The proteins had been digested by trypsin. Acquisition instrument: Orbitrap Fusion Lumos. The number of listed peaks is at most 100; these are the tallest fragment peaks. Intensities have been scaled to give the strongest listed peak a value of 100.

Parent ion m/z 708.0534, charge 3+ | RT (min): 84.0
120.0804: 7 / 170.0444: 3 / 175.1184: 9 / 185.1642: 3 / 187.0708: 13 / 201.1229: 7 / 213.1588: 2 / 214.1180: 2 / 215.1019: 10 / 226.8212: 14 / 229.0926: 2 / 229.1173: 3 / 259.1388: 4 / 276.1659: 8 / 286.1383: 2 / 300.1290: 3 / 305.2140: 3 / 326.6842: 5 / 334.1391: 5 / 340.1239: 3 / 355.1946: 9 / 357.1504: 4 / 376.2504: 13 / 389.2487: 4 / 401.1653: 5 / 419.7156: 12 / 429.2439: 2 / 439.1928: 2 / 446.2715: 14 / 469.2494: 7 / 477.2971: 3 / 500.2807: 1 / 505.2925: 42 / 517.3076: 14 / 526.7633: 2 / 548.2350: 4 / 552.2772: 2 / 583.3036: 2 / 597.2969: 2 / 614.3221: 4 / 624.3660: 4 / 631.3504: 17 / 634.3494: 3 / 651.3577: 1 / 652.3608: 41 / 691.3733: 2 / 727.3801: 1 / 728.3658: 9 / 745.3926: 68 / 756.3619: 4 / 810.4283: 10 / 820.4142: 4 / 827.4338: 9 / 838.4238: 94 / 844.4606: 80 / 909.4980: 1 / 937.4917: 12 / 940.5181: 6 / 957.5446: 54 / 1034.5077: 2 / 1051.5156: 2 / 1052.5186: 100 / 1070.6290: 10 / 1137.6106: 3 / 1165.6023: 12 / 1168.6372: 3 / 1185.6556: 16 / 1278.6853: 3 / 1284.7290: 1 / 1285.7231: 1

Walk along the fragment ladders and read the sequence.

Since the precursor at m/z 708.0534 has charge 3+, its neutral mass is 2121.138 Da.

y ladder, read from the C-terminal end, beginning with water plus a proton (19.018):
y1 175.1184: +156.1006 = R
y2 276.1659: +101.0475 = T
y3 389.2487: +113.0828 = L/I
y4 446.2715: +57.0228 = G
y5 517.3076: +71.0361 = A
y6 631.3504: +114.0428 = N
y7 745.3926: +114.0422 = N
y8 844.4606: +99.0680 = V
y9 957.5446: +113.0840 = L/I
y10 1070.6290: +113.0844 = L/I
y11 1185.6556: +115.0266 = D
y12 1284.7290: +99.0734 = V
Delta (MH+ - last y): 837.42 = a stretch that the mass alone does not identify

Reading the b ions from the N-terminus, with a proton (1.007) as the start:
b1 376.2504: +375.2431 = A with the terminal +304.21
b2 505.2925: +129.0421 = E
b3 652.3608: +147.0683 = F
b? 838.4238: +186.0630 = tentatively W, or A + D, or E + G, order unknown
b? 937.4917: +99.0679 = V
b? 1052.5186: +115.0269 = D
b? 1165.6023: +113.0837 = L/I
b? 1278.6853: +113.0830 = L/I

Putting the steps together: [TMTpro]-AEF[186.0630]VDLLVNNAGLTR. This is not a full sequence. Read L as L or I.

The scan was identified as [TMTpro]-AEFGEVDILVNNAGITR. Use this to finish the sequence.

186.0630: GE, 186.064 by calculation
Its calculated mass is 2121.139 Da, and the precursor gives 2121.138.

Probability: 99%
Peak identities:
- b7, 1052.5186
- b5, 838.4238
- y8, 844.4606
- y7, 745.3926
- y9, 957.5446
- b2, 505.2925
- b3, 652.3608
- y6, 631.3504
- y11, 1185.6556
- y4, 446.2715
- y5, 517.3076
- int GE, 187.0708
- b1, 376.2504
- b8, 1165.6023
- b6, 937.4917
- y10, 1070.6290
- int VD, 215.1019
- a5, 810.4283
- y7-NH3, 728.3658
- y1, 175.1184
- y8-NH3, 827.4338
- y2, 276.1659
- int EV-CO, 201.1229
- F immonium, 120.0804
- y9-NH3, 940.5181
- int EFG, 334.1391
- int GEVD, 401.1653
- a3, 624.3660
- y2-NH3, 259.1388
- int NNAG, 357.1504
- y6-NH3, 614.3221
- b5-H2O, 820.4142
- y3, 389.2487
- b3-H2O, 634.3494
- int EV, 229.1173
- b9, 1278.6853
- y11-NH3, 1168.6372
- a2, 477.2971
- int LV-CO, 185.1642
- int NNA, 300.1290
- intact tag, 305.2140
- a8, 1137.6106
- b7-H2O, 1034.5077
- int GEV, 286.1383
- int NN, 229.0926
- int LV, 213.1588
- y4-NH3, 429.2439
- b4-H2O, 691.3733
- int VN, 214.1180
- y5-NH3, 500.2807
- y12 isotope, 1285.7231
- a6, 909.4980
- y7-H2O, 727.3801
- y12, 1284.7290